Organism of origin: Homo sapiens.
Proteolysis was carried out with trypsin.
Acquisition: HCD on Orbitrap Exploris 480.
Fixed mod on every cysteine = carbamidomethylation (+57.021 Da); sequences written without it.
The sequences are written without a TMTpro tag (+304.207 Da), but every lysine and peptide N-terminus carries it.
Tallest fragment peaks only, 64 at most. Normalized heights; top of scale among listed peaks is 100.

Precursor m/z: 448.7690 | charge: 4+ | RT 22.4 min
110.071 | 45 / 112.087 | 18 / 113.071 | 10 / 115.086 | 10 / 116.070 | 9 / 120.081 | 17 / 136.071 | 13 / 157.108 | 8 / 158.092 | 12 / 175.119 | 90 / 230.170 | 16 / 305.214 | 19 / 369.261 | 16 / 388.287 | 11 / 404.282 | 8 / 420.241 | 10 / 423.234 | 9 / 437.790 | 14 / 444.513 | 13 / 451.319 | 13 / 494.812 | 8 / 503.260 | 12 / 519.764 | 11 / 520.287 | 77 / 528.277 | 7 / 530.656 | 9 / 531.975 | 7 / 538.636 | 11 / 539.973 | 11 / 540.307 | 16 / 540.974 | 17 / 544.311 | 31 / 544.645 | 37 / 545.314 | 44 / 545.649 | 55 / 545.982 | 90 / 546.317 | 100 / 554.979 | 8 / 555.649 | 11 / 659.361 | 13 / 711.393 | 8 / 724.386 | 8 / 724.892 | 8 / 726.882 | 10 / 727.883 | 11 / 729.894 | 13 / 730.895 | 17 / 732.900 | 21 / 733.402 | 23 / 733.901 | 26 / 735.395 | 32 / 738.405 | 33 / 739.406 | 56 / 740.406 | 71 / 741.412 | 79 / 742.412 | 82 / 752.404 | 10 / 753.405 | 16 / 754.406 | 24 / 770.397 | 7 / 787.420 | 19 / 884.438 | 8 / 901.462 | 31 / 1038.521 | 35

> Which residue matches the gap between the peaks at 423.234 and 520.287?
The distance between the peaks is 97.053, which fits the residue mass of proline (P), 97.053.

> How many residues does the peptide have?
9 residues in total.

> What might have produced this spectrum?
KHNQRPTFR [near certain, 99%]

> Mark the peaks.
175.119 [y1], 423.234 [y3], 520.287 [y4], 528.277 [y8^2], 369.261 [b1^2], 437.790 [b2^2], 494.812 [b3^2], 157.108 [y1-18], 158.092 [y1-17], 503.260 [y4-17], 659.361 [y5-17], 787.420 [y6-17], 901.462 [y7-17], 1038.521 [y8-17], 519.764 [y8-17^2], 444.513 [prec-17^4], 110.071 [immonium H], 112.087 [immonium R-17], 120.081 [immonium F], 305.214 [whole tag]

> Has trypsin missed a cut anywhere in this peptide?
n = 1; after K1.

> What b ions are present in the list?
b1, b2 and b3.

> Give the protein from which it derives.
Filamin-A (FLNA, P21333), residues 92 to 100.

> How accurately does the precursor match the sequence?
m/z calculated: 448.7701. Resulting error: -2.5 ppm.